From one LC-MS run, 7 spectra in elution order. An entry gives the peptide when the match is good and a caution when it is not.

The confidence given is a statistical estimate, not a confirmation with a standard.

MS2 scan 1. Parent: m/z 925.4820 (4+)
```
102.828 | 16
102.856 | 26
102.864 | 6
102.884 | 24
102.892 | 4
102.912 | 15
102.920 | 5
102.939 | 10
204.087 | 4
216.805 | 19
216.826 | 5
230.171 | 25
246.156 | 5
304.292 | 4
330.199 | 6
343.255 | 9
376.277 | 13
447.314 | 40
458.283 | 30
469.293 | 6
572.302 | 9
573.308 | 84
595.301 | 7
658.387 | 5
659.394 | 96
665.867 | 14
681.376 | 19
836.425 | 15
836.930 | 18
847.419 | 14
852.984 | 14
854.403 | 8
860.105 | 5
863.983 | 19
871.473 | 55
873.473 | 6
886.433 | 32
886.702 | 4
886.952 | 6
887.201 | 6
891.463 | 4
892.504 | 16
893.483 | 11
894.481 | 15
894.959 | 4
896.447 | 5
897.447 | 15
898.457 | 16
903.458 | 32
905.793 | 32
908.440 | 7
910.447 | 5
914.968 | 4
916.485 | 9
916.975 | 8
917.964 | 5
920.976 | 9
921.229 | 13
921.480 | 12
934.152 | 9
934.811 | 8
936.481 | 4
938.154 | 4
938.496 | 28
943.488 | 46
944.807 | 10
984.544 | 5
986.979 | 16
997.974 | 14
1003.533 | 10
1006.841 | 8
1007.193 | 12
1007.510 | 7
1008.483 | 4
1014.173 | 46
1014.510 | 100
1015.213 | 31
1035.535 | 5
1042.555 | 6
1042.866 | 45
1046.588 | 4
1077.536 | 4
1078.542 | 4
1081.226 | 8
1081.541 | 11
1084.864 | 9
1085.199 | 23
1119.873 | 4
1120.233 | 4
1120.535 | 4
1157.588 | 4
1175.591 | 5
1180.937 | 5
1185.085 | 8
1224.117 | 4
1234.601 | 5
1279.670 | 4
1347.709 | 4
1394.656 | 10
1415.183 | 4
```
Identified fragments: y1 at 376.277; y2 at 447.314; y4 at 659.394; y4++ at 330.199; y6 at 871.473; y7 at 984.544; y10 at 1347.709; y11++ at 852.984; y12++ at 921.480; y16++ at 1185.085; y18+++ at 938.496; y21+++ at 1042.866; y22+++ at 1081.226; b1 at 343.255; b2 at 458.283; b3 at 573.308; b6 at 886.433; b8++ at 665.867; b11++ at 836.425; b13++ at 997.974; b16+++ at 860.105; b17+++ at 905.793; b18+++ at 943.488; b20+++ at 1014.173; b22+++ at 1084.864; precursor-H2O++++ at 920.976; precursor-NH3++++ at 921.229; cleaved tag at 230.171; b11++ isotope at 836.930; b20+++ isotope at 1014.510; b22+++ isotope at 1085.199
Proposed peptide: [+229.1629]-IDDPTDSK[+229.1629]PEDWDK[+229.1629]PEHIPDPDAK[+229.1629] with a sodium ion in place of a proton (+21.982 Da) (unlocalised) [strong]
Observed mass: 3697.899 Da

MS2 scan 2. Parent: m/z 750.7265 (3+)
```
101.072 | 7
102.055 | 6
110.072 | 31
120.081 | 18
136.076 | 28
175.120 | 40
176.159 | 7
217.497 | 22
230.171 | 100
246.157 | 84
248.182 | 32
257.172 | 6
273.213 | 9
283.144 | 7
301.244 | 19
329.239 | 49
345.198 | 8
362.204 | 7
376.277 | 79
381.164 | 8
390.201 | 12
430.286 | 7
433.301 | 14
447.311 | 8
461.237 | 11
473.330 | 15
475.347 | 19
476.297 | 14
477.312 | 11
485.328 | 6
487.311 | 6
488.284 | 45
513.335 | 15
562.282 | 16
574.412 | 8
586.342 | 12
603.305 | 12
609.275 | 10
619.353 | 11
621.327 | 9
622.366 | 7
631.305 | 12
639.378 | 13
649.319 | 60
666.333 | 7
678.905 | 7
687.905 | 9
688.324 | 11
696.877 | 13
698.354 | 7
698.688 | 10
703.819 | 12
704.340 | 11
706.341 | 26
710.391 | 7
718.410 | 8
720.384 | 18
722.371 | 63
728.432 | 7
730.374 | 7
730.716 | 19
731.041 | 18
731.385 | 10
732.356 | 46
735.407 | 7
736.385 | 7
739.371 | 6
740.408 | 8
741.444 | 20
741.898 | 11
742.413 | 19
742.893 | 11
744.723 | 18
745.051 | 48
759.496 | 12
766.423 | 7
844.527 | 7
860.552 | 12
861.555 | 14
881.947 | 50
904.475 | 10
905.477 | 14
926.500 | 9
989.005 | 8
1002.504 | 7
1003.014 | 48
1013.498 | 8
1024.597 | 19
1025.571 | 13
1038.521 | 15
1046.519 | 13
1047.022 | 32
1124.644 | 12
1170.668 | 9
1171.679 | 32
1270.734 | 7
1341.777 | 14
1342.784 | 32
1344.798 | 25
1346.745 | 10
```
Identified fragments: none
Proposed peptide: no reliable match
Observed mass: 2249.158 Da

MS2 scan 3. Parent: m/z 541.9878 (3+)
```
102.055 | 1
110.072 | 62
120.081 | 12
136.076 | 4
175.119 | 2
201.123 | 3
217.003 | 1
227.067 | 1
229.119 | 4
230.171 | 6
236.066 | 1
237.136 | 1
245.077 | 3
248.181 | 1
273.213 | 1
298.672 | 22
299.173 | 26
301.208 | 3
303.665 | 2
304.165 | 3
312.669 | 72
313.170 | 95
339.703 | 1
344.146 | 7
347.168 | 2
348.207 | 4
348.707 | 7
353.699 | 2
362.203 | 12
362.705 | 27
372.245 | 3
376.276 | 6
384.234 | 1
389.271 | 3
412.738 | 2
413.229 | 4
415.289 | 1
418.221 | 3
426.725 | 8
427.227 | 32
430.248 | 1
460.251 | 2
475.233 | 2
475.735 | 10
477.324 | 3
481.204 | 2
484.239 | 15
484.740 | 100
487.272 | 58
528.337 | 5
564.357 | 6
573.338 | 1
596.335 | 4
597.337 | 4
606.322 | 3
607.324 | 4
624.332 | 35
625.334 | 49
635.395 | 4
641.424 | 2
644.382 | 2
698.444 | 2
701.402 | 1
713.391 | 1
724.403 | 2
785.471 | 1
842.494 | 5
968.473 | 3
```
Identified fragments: y1 at 376.276; y2 at 477.324; y3 at 564.357; y4 at 635.395; b1 at 301.208; b4 at 528.337; b5 at 641.424; b6 at 698.444; b7 at 785.471; b8 at 842.494; a1 at 273.213; imm F at 120.081; cleaved tag at 230.171
Proposed peptide: [+229.1629]-ALGGLGSGFASTK[+229.1629] [strong]
Molecular formula: C67[13C]8H124N16[15N]2O21 | Calculated mass: 1622.9398 Da | Precursor mass error: +1.1 ppm | Explained intensity: 7% | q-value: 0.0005 | Observed mass: 1622.942 Da | Stretches of unproven order: L2-G4

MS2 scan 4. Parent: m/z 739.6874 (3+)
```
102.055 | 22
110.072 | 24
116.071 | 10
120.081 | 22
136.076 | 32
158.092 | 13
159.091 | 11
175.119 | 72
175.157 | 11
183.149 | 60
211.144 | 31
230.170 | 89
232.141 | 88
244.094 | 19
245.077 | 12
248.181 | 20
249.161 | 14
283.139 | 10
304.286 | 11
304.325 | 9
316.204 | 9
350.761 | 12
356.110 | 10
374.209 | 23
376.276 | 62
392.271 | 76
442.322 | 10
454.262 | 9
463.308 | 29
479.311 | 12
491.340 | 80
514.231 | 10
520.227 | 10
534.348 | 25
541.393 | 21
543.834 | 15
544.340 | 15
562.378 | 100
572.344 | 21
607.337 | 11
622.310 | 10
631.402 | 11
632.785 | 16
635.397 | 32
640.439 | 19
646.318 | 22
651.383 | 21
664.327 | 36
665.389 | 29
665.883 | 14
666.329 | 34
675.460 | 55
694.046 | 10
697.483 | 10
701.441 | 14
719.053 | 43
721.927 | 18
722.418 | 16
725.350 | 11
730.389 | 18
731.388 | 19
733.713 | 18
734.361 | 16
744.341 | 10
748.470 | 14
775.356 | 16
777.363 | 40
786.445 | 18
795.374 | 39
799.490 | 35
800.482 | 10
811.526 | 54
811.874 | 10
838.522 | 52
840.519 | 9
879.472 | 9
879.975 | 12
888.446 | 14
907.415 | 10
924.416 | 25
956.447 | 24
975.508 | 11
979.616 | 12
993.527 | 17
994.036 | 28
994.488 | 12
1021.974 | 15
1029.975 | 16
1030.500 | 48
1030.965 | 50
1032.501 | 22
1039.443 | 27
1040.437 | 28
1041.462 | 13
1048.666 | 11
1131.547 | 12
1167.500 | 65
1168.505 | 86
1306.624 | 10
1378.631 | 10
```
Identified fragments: none
Proposed peptide: none found
Observed mass: 2216.040 Da

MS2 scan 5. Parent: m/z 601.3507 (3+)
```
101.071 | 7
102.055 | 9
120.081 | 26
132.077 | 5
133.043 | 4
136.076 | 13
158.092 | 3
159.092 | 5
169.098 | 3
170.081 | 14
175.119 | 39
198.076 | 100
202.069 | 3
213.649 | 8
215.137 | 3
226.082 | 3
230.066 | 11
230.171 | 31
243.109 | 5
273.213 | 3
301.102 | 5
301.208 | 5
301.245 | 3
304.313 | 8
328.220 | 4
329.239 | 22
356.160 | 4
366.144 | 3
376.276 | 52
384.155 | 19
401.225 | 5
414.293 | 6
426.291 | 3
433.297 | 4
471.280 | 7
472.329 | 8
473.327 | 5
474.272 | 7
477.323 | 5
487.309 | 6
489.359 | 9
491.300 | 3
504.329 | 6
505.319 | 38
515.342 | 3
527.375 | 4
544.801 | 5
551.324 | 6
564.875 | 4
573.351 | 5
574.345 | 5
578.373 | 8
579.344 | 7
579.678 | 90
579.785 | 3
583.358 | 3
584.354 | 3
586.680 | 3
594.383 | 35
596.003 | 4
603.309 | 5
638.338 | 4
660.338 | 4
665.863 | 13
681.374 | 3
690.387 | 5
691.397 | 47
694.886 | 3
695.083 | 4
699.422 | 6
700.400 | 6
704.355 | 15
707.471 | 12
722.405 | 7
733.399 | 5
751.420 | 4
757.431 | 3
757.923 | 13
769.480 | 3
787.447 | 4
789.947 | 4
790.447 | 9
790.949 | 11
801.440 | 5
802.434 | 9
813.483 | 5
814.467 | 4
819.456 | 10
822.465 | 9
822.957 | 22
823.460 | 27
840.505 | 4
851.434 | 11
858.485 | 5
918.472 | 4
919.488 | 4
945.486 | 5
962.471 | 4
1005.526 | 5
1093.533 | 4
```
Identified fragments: y1 at 175.119; y4 at 472.329; y13++ at 638.338; y14++ at 694.886; y15++ at 751.420; b1 at 301.208; b2 at 414.293; b3 at 527.375; b7 at 769.480; b8 at 840.505; y1-NH3 at 158.092; y5-H2O at 583.358; a1 at 273.213; imm E at 102.055; cleaved tag at 230.171
Proposed peptide: [+229.1629]-ALIAGGGAPEIELALR, carrying a sodium ion in place of a proton (+21.982 Da) at an undetermined site [weak]
Observed mass: 1801.030 Da

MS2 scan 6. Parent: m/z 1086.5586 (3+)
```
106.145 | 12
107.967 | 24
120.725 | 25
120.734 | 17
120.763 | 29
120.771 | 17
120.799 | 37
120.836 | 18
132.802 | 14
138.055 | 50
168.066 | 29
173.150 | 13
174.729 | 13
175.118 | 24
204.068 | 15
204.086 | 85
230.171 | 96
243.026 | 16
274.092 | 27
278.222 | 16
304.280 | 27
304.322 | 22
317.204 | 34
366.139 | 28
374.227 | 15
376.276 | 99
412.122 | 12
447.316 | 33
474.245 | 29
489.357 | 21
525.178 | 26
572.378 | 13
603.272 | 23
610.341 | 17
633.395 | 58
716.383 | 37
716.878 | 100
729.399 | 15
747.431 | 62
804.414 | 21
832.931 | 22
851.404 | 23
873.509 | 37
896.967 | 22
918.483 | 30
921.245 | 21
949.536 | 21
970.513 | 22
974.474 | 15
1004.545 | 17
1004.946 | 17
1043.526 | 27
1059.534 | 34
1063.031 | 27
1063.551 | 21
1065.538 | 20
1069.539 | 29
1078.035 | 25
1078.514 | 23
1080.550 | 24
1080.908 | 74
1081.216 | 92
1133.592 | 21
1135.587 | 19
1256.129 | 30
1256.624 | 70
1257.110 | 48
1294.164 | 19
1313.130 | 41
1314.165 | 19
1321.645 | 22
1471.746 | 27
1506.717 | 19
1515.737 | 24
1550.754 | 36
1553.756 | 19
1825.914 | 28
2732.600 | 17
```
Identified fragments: y1 at 376.276; y2 at 447.316; y3 at 633.395; y4 at 747.431; y6 at 918.483; y9 at 1133.592; y15 at 1825.914; b1 at 317.204; b2 at 374.227; b6 at 804.414; b11++ at 716.878; b14++ at 896.967; b15++ at 970.513; b17++ at 1063.031; b22++ at 1256.129; b23++ at 1313.130; precursor-H2O+++ at 1080.550; cleaved tag at 230.171; b22++ isotope at 1256.624
Proposed peptide: [+229.1629]-SGPFGQ[+0.9840]IFRPDNFVFGQSGAGNNWAK[+229.1629] [moderate] or [+229.1629]-SGPFGQIFRPDN[+0.9840]FVFGQSGAGNNWAK[+229.1629] [very weak]
Too few site-determining ions to place the modification firmly.
Observed mass: 3256.654 Da

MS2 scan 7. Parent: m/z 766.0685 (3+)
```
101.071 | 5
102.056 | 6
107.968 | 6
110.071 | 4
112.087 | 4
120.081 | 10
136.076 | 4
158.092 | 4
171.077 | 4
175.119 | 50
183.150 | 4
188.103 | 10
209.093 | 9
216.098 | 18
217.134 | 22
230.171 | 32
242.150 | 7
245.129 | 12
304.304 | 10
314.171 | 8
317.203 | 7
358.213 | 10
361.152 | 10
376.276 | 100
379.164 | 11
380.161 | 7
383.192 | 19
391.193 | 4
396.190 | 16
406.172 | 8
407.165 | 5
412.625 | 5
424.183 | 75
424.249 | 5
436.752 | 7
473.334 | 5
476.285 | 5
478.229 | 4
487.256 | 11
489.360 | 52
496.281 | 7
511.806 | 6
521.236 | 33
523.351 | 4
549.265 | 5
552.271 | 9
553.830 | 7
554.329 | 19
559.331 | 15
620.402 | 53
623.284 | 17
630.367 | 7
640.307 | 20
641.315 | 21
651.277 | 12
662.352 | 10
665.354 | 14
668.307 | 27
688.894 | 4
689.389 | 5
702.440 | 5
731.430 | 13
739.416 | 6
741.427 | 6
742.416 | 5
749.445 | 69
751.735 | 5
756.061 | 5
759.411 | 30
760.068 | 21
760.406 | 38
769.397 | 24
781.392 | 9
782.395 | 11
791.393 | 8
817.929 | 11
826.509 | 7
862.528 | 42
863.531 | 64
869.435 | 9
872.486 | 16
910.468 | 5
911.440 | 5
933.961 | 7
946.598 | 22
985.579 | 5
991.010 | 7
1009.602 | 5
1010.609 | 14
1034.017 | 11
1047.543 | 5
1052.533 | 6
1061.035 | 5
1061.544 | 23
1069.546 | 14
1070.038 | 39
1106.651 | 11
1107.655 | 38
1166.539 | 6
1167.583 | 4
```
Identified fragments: y1 at 175.119; y3 at 391.193; y4 at 478.229; y5 at 549.265; y6 at 662.352; y13++ at 769.397; y15++ at 869.435; y16++ at 933.961; b1 at 317.203; b3 at 559.331; b4 at 630.367; b5 at 759.411; b6 at 872.486; b7 at 985.579; y1-NH3 at 158.092; y10-NH3 at 1166.539; precursor-H2O+++ at 760.068; imm Q at 101.071; imm E at 102.056; imm R-NH3 at 112.087; cleaved tag at 230.171; precursor-H2O+++ isotope at 760.406
Proposed peptide: [+229.1629]-SLEAEILQLQEELASSER and a sodium ion in place of a proton (+21.982 Da), position not fixed by the fragments [strong]
Observed mass: 2295.184 Da

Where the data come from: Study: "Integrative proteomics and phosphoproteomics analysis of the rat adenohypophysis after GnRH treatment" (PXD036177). Species of origin: Rattus norvegicus. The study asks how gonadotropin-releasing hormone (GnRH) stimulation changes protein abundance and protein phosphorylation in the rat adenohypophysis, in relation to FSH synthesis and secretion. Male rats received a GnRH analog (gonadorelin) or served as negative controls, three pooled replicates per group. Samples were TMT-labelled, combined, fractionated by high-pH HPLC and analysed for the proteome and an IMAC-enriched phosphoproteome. The sample: material: adenohypophysis; multiplexed conditions: negative control and GnRH (gonadorelin) treated. Enzymatic digestion was performed using trypsin. Fragmentation was carried out by HCD, with Q Exactive HF as the instrument.